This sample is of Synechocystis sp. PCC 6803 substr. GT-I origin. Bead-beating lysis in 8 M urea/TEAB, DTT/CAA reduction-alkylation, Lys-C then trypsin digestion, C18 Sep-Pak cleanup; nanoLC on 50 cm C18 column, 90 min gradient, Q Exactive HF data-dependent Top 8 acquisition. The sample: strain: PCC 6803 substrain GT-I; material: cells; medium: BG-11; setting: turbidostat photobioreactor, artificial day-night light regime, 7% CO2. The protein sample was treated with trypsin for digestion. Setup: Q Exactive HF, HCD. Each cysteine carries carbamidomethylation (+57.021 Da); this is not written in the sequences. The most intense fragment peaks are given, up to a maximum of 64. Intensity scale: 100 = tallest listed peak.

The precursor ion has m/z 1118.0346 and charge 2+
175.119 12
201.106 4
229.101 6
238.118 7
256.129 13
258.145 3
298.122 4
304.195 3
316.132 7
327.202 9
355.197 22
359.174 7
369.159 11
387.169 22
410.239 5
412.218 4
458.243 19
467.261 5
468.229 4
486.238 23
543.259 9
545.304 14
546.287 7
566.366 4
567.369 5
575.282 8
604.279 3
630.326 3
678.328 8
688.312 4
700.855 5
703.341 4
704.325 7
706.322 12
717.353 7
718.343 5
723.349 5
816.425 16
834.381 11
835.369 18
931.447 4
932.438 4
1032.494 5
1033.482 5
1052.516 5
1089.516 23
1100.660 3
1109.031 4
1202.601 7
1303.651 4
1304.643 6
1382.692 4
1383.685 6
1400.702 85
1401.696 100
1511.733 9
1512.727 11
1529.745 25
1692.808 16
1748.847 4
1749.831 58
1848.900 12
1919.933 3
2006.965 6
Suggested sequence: MPSAVGYQ(deam)PTLGTDVGDLQER - 0.99
PTMs: deamidation on Q8
Calculated monoisotopic mass: 2234.0525 Da
Explained intensity: 88%
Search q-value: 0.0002
Organism: Synechocystis sp.
Precursor neutral mass: 2234.055 Da
Order taken from the database: G16-D17, L18-E20
Ions assigned:
175.119 12 y1
201.106 4 a2
229.101 6 b2
238.118 7 internal PSA-H2O
256.129 13 internal PSA
258.145 3 internal SAV
298.122 4 b3-H2O
304.195 3 ?
316.132 7 b3
327.202 9 ?
355.197 22 internal PSAV
359.174 7 a4
369.159 11 b4-H2O
387.169 22 b4
410.239 5 ?
412.218 4 internal PSAVG
458.243 19 a5
467.261 5 ?
468.229 4 b5-H2O
486.238 23 b5
543.259 9 b6
545.304 14 y4
546.287 7 ?
566.366 4 ?
567.369 5 ?
575.282 8 internal PSAVGY
604.279 3 ?
630.326 3 ?
678.328 8 a7
688.312 4 b7-H2O
700.855 5 y13++
703.341 4 ?
704.325 7 ?
706.322 12 b7
717.353 7 y6
718.343 5 ?
723.349 5 ?
816.425 16 y7
834.381 11 ?
835.369 18 b8
931.447 4 y8
932.438 4 ?
1032.494 5 y9
1033.482 5 ?
1052.516 5 y20++
1089.516 23 y10
1100.660 3 ?
1109.031 4 precursor-H2O++
1202.601 7 y11
1303.651 4 y12
1304.643 6 y12 iso1
1382.692 4 y13-H2O
1383.685 6 y13-NH3
1400.702 85 y13
1401.696 100 y13 iso1
1511.733 9 y14-H2O
1512.727 11 y14-NH3
1529.745 25 y14
1692.808 16 y15
1748.847 4 ?
1749.831 58 y16
1848.900 12 y17
1919.933 3 y18
2006.965 6 y19